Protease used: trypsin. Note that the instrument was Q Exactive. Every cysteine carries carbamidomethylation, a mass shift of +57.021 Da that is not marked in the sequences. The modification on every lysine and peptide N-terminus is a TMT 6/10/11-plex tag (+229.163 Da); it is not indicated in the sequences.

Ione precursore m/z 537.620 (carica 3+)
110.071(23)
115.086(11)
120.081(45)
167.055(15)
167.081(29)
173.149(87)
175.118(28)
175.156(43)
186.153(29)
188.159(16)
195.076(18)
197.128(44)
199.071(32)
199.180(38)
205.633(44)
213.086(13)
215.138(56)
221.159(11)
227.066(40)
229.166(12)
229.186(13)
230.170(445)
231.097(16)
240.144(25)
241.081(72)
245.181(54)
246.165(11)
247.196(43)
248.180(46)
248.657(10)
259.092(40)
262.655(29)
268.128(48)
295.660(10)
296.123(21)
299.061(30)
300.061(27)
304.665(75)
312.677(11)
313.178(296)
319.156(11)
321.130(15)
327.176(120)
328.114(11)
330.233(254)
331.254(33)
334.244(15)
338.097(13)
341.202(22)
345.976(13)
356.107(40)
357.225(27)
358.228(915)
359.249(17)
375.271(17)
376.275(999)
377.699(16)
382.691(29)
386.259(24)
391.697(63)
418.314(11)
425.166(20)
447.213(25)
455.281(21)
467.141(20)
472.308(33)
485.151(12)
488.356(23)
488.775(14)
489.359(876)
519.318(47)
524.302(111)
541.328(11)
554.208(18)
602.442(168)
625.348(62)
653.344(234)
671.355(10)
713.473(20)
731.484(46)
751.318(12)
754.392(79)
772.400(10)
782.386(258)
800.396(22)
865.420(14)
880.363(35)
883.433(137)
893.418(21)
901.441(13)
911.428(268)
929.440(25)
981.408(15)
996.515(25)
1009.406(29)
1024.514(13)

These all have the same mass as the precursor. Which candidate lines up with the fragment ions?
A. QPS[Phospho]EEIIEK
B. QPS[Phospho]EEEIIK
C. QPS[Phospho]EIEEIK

Pick B, QPS[Phospho]EEEIIK. Matched fragment ions of the b and y series: 6 for A, 10 for B and 6 for C.

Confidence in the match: 0.99
Peaks accounted for:
230.170 → intact tag
231.097 → internal EE-CO
241.081 → internal EE-H2O
245.181 → y2 2+
259.092 → internal EE
330.233 → a1
358.228 → b1
359.249 → y1-NH3
376.275 → y1
455.281 → b2
489.359 → y2
524.302 → b3-H3PO4
602.442 → y3
653.344 → b4-H3PO4
713.473 → y4-H2O
731.484 → y4
751.318 → b4
782.386 → b5-H3PO4
880.363 → b5
911.428 → b6-H3PO4
981.408 → a6
1009.406 → b6
1024.514 → b7-H3PO4